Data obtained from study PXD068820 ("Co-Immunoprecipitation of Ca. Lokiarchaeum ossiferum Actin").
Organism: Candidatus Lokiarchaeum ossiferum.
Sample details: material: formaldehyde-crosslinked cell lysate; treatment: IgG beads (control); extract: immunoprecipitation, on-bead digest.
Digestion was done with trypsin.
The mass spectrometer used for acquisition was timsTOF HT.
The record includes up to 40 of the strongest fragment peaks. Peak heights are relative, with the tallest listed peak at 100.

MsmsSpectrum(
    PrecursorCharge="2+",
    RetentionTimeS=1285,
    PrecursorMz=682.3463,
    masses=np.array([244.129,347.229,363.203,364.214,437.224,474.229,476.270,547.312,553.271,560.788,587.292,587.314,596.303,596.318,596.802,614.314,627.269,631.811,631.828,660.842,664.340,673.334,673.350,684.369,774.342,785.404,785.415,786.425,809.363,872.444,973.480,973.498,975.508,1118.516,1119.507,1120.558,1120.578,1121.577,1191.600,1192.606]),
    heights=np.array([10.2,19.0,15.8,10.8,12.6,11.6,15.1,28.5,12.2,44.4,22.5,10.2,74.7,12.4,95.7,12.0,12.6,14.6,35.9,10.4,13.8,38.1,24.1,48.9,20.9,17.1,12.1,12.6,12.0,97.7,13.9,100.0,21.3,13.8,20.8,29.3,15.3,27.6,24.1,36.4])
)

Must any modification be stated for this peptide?
None.

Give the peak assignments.
- 347.229: y3
- 476.270: y4
- 547.312: y5
- 684.369: y6
- 785.415: y7
- 872.444: y8
- 973.498: y9
- 1120.558: y10
- 560.788: y10++
- 1191.600: y11
- 596.303: y11++
- 631.828: y12++
- 244.129: b3
- 1118.516: b11
- 587.292: y11-H2O++
- 474.229: b5-H2O
- 673.334: parent-H2O++
- 596.802: y11++ isotope

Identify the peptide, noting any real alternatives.
TAAFTSTHAETVK
Certainty: secure
Other candidates: none found

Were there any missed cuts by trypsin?
No missed sites.

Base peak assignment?
At m/z 973.498: y9, corresponding to the last 9 residues (TSTHAETVK), charge 1+.

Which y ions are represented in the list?
y3, y4, y5, y6, y7, y8, y9, y10, y11 and y12.